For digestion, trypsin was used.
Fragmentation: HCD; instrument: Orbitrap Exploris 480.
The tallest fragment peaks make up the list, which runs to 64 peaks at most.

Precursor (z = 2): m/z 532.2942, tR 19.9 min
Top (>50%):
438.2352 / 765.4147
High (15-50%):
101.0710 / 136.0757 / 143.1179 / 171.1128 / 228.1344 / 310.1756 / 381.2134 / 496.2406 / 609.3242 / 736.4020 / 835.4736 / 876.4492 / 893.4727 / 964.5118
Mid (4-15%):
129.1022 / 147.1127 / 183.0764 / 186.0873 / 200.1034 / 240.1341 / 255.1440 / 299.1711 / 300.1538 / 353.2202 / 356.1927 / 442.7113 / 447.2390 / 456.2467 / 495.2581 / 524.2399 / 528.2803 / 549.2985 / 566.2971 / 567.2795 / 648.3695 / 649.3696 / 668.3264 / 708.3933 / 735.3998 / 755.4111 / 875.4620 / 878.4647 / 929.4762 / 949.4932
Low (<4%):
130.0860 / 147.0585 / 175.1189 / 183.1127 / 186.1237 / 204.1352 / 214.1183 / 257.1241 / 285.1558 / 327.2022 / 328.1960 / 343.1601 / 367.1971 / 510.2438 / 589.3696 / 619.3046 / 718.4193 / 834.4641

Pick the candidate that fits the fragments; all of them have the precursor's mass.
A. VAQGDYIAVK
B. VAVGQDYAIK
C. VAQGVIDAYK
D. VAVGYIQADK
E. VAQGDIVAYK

Option C.

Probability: 99%
Peak identities:
y7 765.4147
b5-NH3 438.2352
y4 496.2406
y8-NH3 876.4492
y5 609.3242
a2 143.1179
b2 171.1128
imm Q 101.0710
y9 964.5118
y8 893.4727
y3 381.2134
b8-H2O 736.4020
imm Y 136.0757
y2 310.1756
AQ internal 200.1034
y1 147.1127
y6 708.3933
y1-H2O 129.1022
b3 299.1711
y8-H2O 875.4620
b4 356.1927
y8^2 447.2390
IDA internal 300.1538
QG internal 186.0873
a4 328.1960
y1-NH3 130.0860
QGV internal 285.1558
AQG internal 257.1241
Another precursor seems to contribute: LNVSVSTVSR/2 at m/z 531.31, with y1 175.1189, b2 228.1344, b3 327.2022, y5 549.2985, y6 648.3695, y7 735.3998, y8 834.4641